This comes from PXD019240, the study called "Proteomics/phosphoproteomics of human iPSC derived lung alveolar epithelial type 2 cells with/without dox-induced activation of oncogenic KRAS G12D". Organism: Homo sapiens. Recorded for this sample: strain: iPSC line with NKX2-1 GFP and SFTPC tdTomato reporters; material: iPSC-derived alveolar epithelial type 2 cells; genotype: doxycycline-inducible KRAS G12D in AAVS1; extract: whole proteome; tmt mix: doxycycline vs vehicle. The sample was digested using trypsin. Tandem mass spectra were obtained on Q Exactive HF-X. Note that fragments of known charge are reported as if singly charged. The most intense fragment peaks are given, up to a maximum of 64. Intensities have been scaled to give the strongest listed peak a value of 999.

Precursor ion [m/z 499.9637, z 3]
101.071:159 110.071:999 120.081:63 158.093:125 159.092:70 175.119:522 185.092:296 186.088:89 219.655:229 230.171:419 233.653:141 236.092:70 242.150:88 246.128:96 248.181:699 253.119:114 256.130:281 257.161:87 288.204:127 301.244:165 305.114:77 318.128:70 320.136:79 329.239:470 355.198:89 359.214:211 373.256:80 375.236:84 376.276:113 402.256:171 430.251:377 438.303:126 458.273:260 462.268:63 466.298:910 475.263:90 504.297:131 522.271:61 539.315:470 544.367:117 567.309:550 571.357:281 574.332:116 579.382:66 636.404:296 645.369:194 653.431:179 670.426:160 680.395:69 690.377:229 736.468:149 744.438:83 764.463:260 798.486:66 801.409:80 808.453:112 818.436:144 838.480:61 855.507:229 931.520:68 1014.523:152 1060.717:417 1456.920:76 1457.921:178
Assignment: [TMT6plex]-VHIGQVIM[Oxidation]SIR
Probability: 0.99
PTMs: a TMT 6/10/11-plex tag on the N-terminus and oxidation on M8
Mass error: -0.5 ppm
Bonds covered: 9 of 10
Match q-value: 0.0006
Order not shown by the fragments: V6-I7
Peak annotations: 101.071 immonium Q, 110.071 immonium H, 158.093 y1-NH3, 175.119 y1, 230.171 whole tag, 233.653 b2²⁺, 288.204 y2, 301.244 a1, 329.239 b1, 375.236 y3, 438.303 a2, 458.273 y4-CH4SO, 466.298 b2, 522.271 y4, 571.357 y5-CH4SO, 579.382 b3, 636.404 b4, 670.426 y6-CH4SO, 736.468 a5, 764.463 b5, 798.486 y7-CH4SO, 855.507 y8-CH4SO